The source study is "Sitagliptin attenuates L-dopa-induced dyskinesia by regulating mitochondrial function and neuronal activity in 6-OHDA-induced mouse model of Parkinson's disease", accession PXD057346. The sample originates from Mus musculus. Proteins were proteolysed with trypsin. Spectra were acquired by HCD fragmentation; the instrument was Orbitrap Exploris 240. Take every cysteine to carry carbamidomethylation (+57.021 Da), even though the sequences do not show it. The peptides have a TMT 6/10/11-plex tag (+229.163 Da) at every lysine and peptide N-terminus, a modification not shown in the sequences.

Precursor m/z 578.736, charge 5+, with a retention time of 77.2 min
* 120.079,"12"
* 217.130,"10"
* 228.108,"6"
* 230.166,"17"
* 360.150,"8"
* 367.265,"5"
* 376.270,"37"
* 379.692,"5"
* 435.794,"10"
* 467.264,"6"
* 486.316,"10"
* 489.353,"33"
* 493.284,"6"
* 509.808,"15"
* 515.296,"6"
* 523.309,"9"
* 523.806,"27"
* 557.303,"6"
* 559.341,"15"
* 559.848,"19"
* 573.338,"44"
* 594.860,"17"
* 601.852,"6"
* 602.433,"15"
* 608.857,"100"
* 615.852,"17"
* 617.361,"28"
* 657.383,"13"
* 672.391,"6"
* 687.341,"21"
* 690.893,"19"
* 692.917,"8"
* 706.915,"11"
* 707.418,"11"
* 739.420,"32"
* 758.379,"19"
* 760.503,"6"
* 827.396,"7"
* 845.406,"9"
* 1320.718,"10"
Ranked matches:
1. VAFRETIVAPVPFDFTHKK	very high, 99%
PTMs: only the fixed ones; Formula: C129[13C]12H220N29[15N]3O32; Matched intensity: 64%; Protein: Elongation factor G, mitochondrial (Gfm1, Q8K0D5); Taxon: Mus musculus; Observed mass: 2888.644 Da
Fragment assignments:
376.27 y1+ +K
367.27 y2++ +K
435.79 y3++ +H
486.32 y4++ +T
559.85 y5++ +F
617.36 y6++ +D
690.89 y7++ +F
739.42 y8++ +P
493.28 y8+++
467.26 b6++
523.81 b7++ +I
573.34 b8++ +V
608.86 b9++ +A
657.38 b10++ +P
706.92 b11++ +V
515.30 b7-NH3++
360.15 internal PFD
120.08 imm(F)
230.17 whole tag
707.42 b11++ 13C